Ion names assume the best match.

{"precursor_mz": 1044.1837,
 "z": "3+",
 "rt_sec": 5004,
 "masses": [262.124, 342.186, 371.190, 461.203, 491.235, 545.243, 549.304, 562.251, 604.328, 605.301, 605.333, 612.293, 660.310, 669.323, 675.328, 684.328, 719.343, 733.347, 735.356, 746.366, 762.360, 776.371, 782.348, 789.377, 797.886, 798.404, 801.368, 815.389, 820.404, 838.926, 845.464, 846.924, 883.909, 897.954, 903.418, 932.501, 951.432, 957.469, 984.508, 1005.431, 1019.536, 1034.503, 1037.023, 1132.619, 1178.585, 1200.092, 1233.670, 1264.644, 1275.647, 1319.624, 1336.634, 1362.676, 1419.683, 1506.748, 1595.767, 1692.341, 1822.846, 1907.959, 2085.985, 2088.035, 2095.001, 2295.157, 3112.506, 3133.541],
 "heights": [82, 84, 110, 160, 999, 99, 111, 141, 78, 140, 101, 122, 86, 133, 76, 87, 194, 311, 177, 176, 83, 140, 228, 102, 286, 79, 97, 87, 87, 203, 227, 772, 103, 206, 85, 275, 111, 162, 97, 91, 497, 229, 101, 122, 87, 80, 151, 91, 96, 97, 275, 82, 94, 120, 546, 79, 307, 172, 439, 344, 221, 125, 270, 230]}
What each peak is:
| m/z | ion |
|---|---|
| 604.328 | y5+ |
| 845.464 | y7+ |
| 932.501 | y8+ |
| 1019.536 | y9+ |
| 1132.619 | y10+ |
| 1233.670 | y11+ |
| 897.954 | y16++ |
| 1907.959 | y17+ |
| 371.190 | b3+ |
| 605.301 | b5+ |
| 733.347 | b6+ |
| 1336.634 | b12+ |
| 838.926 | y15-NH3++ |
| 1319.624 | b12-NH3+ |
| 1419.683 | b13-H2O+ |
| 2095.001 | b19-NH3+ |
| 461.203 | int(PYAE) |
| 562.251 | int(PYAET) |
| 675.328 | int(PYAETI) |
Rank 1: LQEYAQSSSQTLTPYAETISSQLLENTK
Estimated confidence: probable
Molecular formula: C135H216N34O51 | Matched intensity: 30% | Backbone bonds with an ion: 11 of 27 | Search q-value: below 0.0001 | Protein match: Apolipoprotein A-I (LOC113077258, A0A6P6N8U2) | Residues whose order the peaks leave open: L1-E3, Y4-A5, S7-T11, T13-E17, Q22-L23, L24-K28

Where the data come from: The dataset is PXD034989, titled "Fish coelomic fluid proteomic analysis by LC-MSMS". Proteins were cut into peptides with trypsin. Acquired on timsTOF Pro.